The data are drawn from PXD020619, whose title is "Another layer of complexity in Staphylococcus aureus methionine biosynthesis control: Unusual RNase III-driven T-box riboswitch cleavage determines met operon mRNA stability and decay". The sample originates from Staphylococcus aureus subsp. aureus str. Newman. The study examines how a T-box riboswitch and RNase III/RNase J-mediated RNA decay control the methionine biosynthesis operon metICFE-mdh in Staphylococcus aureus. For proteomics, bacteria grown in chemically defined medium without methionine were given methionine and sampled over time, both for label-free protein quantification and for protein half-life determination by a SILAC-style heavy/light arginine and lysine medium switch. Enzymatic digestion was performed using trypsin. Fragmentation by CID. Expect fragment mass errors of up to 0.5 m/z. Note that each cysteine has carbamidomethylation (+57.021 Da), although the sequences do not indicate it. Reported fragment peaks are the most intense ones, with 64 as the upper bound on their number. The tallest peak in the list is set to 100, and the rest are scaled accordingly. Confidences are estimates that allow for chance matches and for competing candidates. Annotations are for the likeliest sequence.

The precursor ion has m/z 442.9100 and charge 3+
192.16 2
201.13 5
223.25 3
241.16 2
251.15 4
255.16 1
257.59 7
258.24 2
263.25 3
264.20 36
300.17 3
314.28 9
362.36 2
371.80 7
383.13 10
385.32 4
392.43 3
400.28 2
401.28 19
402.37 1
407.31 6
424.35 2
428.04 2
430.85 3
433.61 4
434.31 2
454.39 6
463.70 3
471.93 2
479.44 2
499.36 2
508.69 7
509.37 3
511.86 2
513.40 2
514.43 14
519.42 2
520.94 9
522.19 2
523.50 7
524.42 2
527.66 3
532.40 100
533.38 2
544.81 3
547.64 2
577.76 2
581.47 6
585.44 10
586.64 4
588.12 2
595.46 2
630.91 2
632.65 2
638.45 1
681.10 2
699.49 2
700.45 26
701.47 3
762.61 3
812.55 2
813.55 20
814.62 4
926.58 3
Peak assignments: {"264.20": "b2", "314.28": "b5^2", "371.80": "b6^2", "385.32": "y3", "401.28": "b3", "402.37": "b3 13C", "471.93": "b8^2", "514.43": "b4 or y4", "532.40": "y9^2", "585.44": "y5", "700.45": "y6", "701.47": "y6 13C", "813.55": "y7 or b7", "926.58": "y8"}
Call: R[Label:13C(6)15N(4)]PHILDAETEK[Label:13C(6)15N(2)]
Certainty: 0.99
Competing matches: none
Chemical formula: C44[13C]12H93N11[15N]6O19; Monoisotopic mass: 1325.7058 Da; Precursor error: +1.8 ppm; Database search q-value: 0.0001; From protein: Oligopeptidase F (NWMN_0870, A0A0H3KBV6); Organism: Staphylococcus aureus; Order not fixed by the main ion series: R1-P2, A7-E8, T9-K11